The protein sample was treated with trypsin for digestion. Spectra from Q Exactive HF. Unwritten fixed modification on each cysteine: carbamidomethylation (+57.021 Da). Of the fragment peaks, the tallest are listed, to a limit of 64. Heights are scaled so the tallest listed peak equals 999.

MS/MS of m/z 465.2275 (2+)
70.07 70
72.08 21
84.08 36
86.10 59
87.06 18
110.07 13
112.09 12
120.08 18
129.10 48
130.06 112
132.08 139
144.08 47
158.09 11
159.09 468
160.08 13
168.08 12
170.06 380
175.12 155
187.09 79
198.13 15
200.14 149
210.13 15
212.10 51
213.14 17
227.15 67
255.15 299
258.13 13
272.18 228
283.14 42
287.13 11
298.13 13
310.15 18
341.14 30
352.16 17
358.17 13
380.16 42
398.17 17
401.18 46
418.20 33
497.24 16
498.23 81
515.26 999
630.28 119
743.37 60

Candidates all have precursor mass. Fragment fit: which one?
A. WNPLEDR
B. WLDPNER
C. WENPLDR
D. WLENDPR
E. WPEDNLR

Option B. Match counts for b and y ions: 2 for A, 6 for B, 2 for C, 4 for D and 2 for E.

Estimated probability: 99%
Peak assignments:
y4	515.26
W immonium	159.09
a2	272.18
y1	175.12
y5	630.28
y4-NH3	498.23
P immonium	70.07
y6	743.37
L/I immonium	86.10
int PN	212.10
y3-NH3	401.18
y3	418.20
N immonium	87.06
y4-H2O	497.24
y4++	258.13
R-NH3 immonium	112.09
y2-NH3	287.13
y1-NH3	158.09